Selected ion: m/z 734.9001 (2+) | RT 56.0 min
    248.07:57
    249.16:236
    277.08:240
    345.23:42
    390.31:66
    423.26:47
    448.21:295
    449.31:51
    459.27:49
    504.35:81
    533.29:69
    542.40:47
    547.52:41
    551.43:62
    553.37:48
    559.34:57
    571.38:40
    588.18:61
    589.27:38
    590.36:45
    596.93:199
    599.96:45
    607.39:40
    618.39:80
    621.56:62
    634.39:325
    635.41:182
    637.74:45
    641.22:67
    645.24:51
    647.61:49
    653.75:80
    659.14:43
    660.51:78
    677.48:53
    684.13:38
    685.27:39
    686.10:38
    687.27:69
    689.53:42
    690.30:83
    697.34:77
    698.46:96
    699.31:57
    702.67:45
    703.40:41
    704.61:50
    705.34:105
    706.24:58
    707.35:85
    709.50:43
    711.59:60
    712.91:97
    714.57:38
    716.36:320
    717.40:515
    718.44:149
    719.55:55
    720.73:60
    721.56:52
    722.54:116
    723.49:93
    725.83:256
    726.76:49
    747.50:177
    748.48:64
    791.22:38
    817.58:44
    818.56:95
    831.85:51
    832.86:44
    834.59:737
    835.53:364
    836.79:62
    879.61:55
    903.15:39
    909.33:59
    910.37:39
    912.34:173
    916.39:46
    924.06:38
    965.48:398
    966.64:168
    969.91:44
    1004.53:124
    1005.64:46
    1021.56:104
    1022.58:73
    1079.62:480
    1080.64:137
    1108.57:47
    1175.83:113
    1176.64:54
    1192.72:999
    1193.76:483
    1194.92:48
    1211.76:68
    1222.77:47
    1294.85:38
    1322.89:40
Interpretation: YILNMSLWSLTK [99%]
Mods: none; Matched intensity: 56%; Bond coverage: 8 of 11; Source protein: DNA topoisomerase 2-beta (TOP2B, Q02880); Position in protein: 1145-1156; Taxon: Homo sapiens; Peptide ends: one end was not made by the enzyme; Residues the ladder does not order: Y1-I2, L10-K12
Ion assignments:
m/z 249.16: a(2)
m/z 277.08: b(2)
m/z 390.31: b(3)
m/z 448.21: y(4)
m/z 449.31: y(4) M+1
m/z 504.35: b(4)
m/z 596.93: y(10)^2
m/z 607.39: a(5)
m/z 618.39: b(5)-NH3
m/z 634.39: y(5)
m/z 635.41: b(5)
m/z 705.34: b(6)-NH3
m/z 706.24: b(6)-NH3 M+1
m/z 722.54: b(6)
m/z 725.83: prec-H2O^2
m/z 747.50: y(6)
m/z 748.48: y(6) M+1
m/z 818.56: b(7)-NH3
m/z 834.59: y(7)
m/z 965.48: y(8)
m/z 966.64: y(8) M+1
m/z 1004.53: b(8)-NH3
m/z 1005.64: b(8)-NH3 M+1
m/z 1021.56: b(8)
m/z 1022.58: b(8) M+1
m/z 1079.62: y(9)
m/z 1080.64: y(9) M+1
m/z 1108.57: b(9)
m/z 1192.72: y(10)
m/z 1193.76: y(10) M+1

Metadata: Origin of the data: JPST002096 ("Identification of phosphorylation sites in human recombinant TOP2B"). The sample was obtained from Homo sapiens. Sample details: strain: HEK293 (protein source); material: recombinant deubiquitinated TOP2B protein, gel band; treatment: ERK2 kinase; method: nano C18 LC-MS/MS, LTQ-Orbitrap Velos Pro, CID top-10. The proteins had been digested by trypsin. Fragmentation mode: CID. Fragments were measured at unit resolution, so match them within 0.5 m/z.